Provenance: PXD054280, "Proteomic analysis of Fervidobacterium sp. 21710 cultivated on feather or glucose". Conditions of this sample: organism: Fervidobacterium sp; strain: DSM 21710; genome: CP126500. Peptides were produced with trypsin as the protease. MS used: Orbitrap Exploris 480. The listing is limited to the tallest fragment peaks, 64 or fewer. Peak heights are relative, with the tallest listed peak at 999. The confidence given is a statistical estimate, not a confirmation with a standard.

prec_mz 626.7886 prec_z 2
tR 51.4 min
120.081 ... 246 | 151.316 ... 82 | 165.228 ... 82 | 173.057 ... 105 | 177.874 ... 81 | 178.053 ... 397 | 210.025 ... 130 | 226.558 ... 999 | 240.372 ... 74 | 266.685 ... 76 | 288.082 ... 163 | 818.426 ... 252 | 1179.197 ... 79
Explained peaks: 818.426 [y7]; 173.057 [b2 +DG]; 288.082 [b3 +D]; 120.081 [Imm-F]
Best match: DGDFSEENLVK (fairly confident)
Molecular formula: C53H81N13O22; Theoretical neutral mass: 1251.5619 Da; Error: +0.6 ppm; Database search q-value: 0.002; Residues the ladder does not order: D1-G2, S5-K11